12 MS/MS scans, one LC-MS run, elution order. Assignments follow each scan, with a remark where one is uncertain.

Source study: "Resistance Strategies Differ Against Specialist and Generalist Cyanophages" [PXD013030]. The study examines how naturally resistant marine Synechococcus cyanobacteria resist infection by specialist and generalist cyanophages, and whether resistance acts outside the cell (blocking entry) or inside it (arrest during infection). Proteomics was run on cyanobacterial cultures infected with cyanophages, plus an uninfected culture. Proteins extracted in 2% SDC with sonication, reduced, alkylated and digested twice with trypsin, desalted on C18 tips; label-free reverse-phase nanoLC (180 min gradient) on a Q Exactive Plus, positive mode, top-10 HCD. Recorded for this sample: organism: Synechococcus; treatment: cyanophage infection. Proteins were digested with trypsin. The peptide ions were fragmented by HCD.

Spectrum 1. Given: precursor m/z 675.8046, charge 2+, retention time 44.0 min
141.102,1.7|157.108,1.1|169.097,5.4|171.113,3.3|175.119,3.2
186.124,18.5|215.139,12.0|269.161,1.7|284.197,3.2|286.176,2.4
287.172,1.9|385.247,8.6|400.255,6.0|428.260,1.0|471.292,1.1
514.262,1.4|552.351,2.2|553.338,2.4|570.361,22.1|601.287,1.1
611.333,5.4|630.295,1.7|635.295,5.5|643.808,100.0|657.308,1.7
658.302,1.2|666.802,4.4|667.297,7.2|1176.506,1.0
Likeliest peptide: RVEESM[+15.9949]GQGGER
Assignment confidence: 90%
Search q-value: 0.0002
Fragment annotation: y1 +R = 175.119 | b4 = 514.262 | b5 +S = 601.287 | b11 = 1176.506 | y1-H2O = 157.108 | precursor-CH4SO^2+ = 643.808 | precursor-H2O^2+ = 666.802 | precursor-NH3^2+ = 667.297

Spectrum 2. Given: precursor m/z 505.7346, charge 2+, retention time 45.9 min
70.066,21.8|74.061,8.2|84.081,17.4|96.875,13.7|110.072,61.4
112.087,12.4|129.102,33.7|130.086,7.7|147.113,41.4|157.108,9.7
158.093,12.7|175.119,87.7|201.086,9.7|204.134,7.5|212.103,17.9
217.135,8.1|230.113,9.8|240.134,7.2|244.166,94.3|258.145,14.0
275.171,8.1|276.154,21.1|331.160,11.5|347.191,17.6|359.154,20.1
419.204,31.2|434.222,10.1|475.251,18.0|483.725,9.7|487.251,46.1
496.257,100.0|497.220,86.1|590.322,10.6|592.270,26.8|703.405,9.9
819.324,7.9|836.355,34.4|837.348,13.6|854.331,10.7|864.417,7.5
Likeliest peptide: RFDSNTDR
Assignment confidence: 85%
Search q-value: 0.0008
Fragment annotation: y1 +R = 175.119 | y5 = 592.270 | b3 +RFD = 419.204 | b7 = 836.355 | y1-H2O = 157.108 | y1-NH3 = 158.093 | y7-NH3 = 837.348 | b7-NH3 = 819.324 | precursor-NH3^2+ = 497.220 | T immonium = 74.061 | R-NH3 immonium = 112.087

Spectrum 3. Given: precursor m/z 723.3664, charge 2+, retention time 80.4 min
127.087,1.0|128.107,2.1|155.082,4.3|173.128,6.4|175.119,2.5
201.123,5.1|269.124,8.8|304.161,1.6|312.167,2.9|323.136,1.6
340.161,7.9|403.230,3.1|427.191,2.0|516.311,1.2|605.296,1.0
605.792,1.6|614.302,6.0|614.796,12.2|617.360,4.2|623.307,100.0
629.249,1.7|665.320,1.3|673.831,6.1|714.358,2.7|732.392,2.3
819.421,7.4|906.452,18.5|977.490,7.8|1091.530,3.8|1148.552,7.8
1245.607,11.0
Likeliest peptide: VTPGNASSDTIVER
Assignment confidence: 99%
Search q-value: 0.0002
Fragment annotation: y1 +R = 175.119 | y2 +E = 304.161 | y3 +V = 403.230 | y4 +I = 516.311 | y5 +T = 617.360 | y6 +D = 732.392 | y7 +S = 819.421 | y8 +S = 906.452 | y9 +A = 977.490 | y10 +N = 1091.530 | y11 +G = 1148.552 | y12 +P = 1245.607 | y12^2+ = 623.307 | y13^2+ +T = 673.831 | b2 +VT = 201.123 | y12-H2O^2+ = 614.302 | y12-NH3^2+ = 614.796 | y13-NH3^2+ = 665.320 | a2 = 173.128 | precursor-H2O^2+ = 714.358 | int. PG-CO = 127.087 | int. PG = 155.082 | int. PGN = 269.124 | int. PGNA = 340.161 | int. PGNAS = 427.191

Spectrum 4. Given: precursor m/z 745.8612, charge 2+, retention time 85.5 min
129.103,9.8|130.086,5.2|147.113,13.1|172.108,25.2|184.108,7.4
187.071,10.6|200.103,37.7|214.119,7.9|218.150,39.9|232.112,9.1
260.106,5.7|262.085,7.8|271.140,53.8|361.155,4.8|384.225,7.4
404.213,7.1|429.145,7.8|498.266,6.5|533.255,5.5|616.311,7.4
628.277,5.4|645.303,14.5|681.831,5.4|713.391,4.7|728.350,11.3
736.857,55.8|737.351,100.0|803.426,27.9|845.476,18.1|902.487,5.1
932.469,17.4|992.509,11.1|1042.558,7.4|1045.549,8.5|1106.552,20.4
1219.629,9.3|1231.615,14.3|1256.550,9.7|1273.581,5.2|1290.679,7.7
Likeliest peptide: QMGELGDKVEADAK
Assignment confidence: 99%
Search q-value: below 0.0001
Fragment annotation: y1 +K = 147.113 | y2 +A = 218.150 | y4 +AD = 404.213 | y5 +E = 533.255 | y9 = 932.469 | y10 +L = 1045.549 | y12 +GE = 1231.615 | y12^2+ = 616.311 | y13^2+ +M = 681.831 | b2 +QM = 260.106 | b12 = 1273.581 | y1-H2O = 129.103 | y1-NH3 = 130.086 | b4-NH3 = 429.145 | b12-NH3 = 1256.550 | a2 = 232.112 | precursor-H2O^2+ = 736.857 | precursor-NH3^2+ = 737.351 | int. GE = 187.071

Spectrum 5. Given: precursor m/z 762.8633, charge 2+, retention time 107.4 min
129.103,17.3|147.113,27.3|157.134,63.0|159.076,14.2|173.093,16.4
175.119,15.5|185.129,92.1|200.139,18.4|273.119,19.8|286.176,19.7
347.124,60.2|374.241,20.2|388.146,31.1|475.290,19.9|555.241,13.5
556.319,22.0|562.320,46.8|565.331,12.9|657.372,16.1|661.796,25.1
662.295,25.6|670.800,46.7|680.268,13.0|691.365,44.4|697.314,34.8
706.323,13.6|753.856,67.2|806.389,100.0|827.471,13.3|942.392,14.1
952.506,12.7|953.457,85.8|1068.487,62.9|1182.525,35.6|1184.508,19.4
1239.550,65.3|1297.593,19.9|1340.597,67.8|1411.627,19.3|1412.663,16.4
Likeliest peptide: IATGNDFDESTGGLK
Assignment confidence: 99%
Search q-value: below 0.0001
Fragment annotation: y1 +K = 147.113 | y4 +GGL = 374.241 | y5 +T = 475.290 | y6 +S = 562.320 | y7 +E = 691.365 | y8 +D = 806.389 | y9 +F = 953.457 | y10 +D = 1068.487 | y11 +N = 1182.525 | y12 +G = 1239.550 | y13 +T = 1340.597 | y13^2+ = 670.800 | y14 +A = 1411.627 | y14^2+ = 706.323 | b2 +IA = 185.129 | b3 +T = 286.176 | y1-H2O = 129.103 | y13-H2O^2+ = 661.796 | y13-NH3^2+ = 662.295 | y14-H2O^2+ = 697.314 | b6-NH3 = 555.241 | a2 = 157.134 | precursor-H2O^2+ = 753.856 | int. TG = 159.076 | int. AT = 173.093 | int. TGN = 273.119 | int. TGND = 388.146

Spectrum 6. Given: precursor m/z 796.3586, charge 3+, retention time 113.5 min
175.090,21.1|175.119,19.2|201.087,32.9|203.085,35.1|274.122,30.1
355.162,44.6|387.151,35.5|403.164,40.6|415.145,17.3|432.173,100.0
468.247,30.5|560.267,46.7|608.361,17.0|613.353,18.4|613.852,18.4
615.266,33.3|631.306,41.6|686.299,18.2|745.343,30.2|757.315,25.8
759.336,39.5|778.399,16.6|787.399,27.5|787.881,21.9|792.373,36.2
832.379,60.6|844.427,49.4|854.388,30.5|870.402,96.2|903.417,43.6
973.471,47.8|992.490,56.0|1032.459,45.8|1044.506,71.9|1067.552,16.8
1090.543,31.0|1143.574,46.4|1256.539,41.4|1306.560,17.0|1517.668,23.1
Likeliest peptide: AMAEPEQLPSSDVEASNAKPSND
Assignment confidence: 99%
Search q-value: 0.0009
Fragment annotation: y4 = 432.173 | y5 +K = 560.267 | y6 +A = 631.306 | y7 +N = 745.343 | y8 +S = 832.379 | y9 +A = 903.417 | y10 +E = 1032.459 | y15 = 1517.668 | y15^2+ = 759.336 | b2 +AM = 203.085 | b3 +A = 274.122 | b4 +E = 403.164 | b7 +PEQ = 757.315 | b8 +L = 870.402 | b12 = 1256.539 | y4-NH3 = 415.145 | y12-NH3^2+ = 615.266 | a2 = 175.090 | int. AE = 201.087 | int. PEQ = 355.162 | int. PSSD = 387.151 | int. PEQL = 468.247
Probable co-eluting peptide: RVTINKDTTTIVAEGNEAAVGAR, 3+, precursor 796.10. Ions: y1 = 175.119 | y9 = 844.427 | y10 = 973.471 | y11 = 1044.506 | y12 = 1143.574

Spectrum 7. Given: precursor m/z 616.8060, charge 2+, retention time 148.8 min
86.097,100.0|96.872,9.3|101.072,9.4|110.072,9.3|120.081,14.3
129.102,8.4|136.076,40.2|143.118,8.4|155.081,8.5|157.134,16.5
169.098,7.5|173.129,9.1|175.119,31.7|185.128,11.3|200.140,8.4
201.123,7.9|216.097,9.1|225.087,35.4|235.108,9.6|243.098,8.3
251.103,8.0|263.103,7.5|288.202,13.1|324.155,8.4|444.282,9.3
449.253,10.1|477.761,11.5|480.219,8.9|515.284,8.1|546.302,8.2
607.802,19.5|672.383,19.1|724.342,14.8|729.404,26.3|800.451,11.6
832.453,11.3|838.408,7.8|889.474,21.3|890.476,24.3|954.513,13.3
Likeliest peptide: YDGPAGPWTLR
Assignment confidence: 99%
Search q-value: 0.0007
Fragment annotation: y1 +R = 175.119 | y2 +L = 288.202 | y5 +PWT = 672.383 | y6 +G = 729.404 | y7 +A = 800.451 | y8^2+ +P = 449.253 | y9 +G = 954.513 | y9^2+ = 477.761 | a2 = 251.103 | precursor-H2O^2+ = 607.802 | int. GP = 155.081 | int. PA = 169.098 | L/I immonium = 86.097 | Y immonium = 136.076

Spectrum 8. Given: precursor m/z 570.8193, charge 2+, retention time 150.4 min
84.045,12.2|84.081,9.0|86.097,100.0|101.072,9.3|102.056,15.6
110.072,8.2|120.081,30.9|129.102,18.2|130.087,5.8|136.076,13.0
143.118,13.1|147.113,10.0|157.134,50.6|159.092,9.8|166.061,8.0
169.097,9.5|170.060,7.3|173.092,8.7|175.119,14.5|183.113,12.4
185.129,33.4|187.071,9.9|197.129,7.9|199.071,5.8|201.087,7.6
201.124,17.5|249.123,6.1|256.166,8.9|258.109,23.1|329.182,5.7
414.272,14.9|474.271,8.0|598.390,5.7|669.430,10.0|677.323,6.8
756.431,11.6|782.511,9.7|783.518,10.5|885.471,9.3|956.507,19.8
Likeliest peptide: ALAEYYAVLK
Assignment confidence: 90%
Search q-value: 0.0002
Fragment annotation: y1 +K = 147.113 | y6 = 756.431 | y7 +E = 885.471 | y8 +A = 956.507 | b2 +AL = 185.129 | b3 +A = 256.166 | y1-H2O = 129.102 | y1-NH3 = 130.087 | a2 = 157.134 | int. AE-CO = 173.092 | int. AE = 201.087 | E-H2O immonium = 84.045 | K-NH3 immonium = 84.081 | L/I immonium = 86.097 | E immonium = 102.056 | Y immonium = 136.076

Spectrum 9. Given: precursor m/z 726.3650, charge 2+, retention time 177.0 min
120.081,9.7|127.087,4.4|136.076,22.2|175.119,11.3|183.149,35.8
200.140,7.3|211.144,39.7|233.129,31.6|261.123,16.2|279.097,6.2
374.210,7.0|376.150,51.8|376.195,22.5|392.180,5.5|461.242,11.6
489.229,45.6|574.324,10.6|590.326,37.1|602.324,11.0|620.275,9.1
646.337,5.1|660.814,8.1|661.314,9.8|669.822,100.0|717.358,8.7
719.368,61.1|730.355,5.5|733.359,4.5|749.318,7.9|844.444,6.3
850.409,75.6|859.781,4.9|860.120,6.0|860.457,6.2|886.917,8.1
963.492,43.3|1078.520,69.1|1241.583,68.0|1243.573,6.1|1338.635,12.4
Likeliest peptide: LPYDLMETISNR
Assignment confidence: 99%
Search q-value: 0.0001
Fragment annotation: y1 +R = 175.119 | y3 +SN = 376.195 | y5 +TI = 590.326 | y6 +E = 719.368 | y7 +M = 850.409 | y8 +L = 963.492 | y9 +D = 1078.520 | y10 +Y = 1241.583 | y11 +P = 1338.635 | y11^2+ = 669.822 | b2 +LP = 211.144 | b3 +Y = 374.210 | b5 +DL = 602.324 | b6 +M = 733.359 | y11-H2O^2+ = 660.814 | y11-NH3^2+ = 661.314 | a2 = 183.149 | a5 = 574.324 | precursor-H2O^2+ = 717.358 | int. PY-CO = 233.129 | int. PY = 261.123 | int. YD = 279.097 | int. PYD = 376.150 | int. YDL = 392.180 | int. PYDLM = 620.275 | int. PYDLME = 749.318 | Y immonium = 136.076

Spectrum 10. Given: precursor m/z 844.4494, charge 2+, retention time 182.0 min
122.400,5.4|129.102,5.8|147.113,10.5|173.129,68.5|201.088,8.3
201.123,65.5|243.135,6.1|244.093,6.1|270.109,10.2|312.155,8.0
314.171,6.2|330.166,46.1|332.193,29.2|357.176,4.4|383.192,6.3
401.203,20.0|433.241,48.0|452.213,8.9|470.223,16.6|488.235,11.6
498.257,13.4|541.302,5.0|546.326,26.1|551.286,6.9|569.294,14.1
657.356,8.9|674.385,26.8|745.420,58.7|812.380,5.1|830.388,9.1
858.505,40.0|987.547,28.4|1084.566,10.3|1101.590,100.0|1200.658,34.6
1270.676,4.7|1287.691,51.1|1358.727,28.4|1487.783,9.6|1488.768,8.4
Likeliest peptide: SLEASVNELAQITGQK
Assignment confidence: 99%
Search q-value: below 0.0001
Fragment annotation: y1 +K = 147.113 | y3 +GQ = 332.193 | y4 +T = 433.241 | y5 +I = 546.326 | y6 +Q = 674.385 | y7 +A = 745.420 | y8 +L = 858.505 | y9 +E = 987.547 | y10 +N = 1101.590 | y11 +V = 1200.658 | y12 +S = 1287.691 | y13 +A = 1358.727 | y14 +E = 1487.783 | b2 +SL = 201.123 | b3 +E = 330.166 | b4 +A = 401.203 | b5 +S = 488.235 | b8 +VNE = 830.388 | y1-H2O = 129.102 | y6-NH3 = 657.356 | y10-NH3 = 1084.566 | y12-NH3 = 1270.676 | b3-H2O = 312.155 | b4-H2O = 383.192 | b5-H2O = 470.223 | b6-H2O = 569.294 | b8-H2O = 812.380 | a2 = 173.129 | int. EA = 201.088 | int. LE = 243.135 | int. NE = 244.093 | int. LEA = 314.171 | int. NEL = 357.176

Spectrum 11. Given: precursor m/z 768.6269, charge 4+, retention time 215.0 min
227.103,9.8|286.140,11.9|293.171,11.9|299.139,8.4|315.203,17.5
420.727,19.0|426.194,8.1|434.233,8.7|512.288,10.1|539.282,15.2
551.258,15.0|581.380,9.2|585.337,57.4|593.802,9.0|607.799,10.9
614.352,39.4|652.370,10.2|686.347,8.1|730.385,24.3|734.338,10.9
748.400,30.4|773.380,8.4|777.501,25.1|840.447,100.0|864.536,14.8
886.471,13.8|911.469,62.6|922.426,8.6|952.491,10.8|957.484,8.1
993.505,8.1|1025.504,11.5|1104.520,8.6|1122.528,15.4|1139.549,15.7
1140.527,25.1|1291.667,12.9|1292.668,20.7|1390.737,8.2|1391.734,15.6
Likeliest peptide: SITGTEYLGAEVFQTFC[+57.0215]QQAPEPTTPAK
Assignment confidence: 60%
Fragment annotation: y3 +PAK = 315.203 | y6 +PTT = 614.352 | y8 +PE = 840.447 | y8^2+ = 420.727 | b11 = 1122.528 | b7-H2O = 734.338 | b11-H2O = 1104.520

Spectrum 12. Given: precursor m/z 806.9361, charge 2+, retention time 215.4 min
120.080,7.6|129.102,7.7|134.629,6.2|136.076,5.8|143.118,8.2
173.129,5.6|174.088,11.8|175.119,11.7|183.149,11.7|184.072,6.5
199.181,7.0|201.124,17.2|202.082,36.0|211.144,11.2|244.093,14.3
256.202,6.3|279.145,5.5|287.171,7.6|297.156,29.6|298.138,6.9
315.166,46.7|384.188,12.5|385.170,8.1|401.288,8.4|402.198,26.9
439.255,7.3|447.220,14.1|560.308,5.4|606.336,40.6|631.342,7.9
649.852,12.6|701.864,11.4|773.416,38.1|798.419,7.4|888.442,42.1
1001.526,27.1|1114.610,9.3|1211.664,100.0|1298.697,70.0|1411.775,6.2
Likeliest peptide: NSISPLLDGAEDLLR
Assignment confidence: 90%
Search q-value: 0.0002
Fragment annotation: y1 +R = 175.119 | y3 +LL = 401.288 | y7 = 773.416 | y8 +D = 888.442 | y9 +L = 1001.526 | y10 +L = 1114.610 | y11 +P = 1211.664 | y11^2+ = 606.336 | y12 +S = 1298.697 | y12^2+ = 649.852 | y13 +I = 1411.775 | b2 +NS = 202.082 | b3 +I = 315.166 | b4 +S = 402.198 | b2-H2O = 184.072 | b3-H2O = 297.156 | b3-NH3 = 298.138 | b4-H2O = 384.188 | b4-NH3 = 385.170 | a2 = 174.088 | a3 = 287.171 | precursor-NH3^2+ = 798.419 | int. SI-CO = 173.129 | int. PL-CO = 183.149 | int. SI = 201.124 | int. PL = 211.144 | int. DGA = 244.093 | int. PLLD = 439.255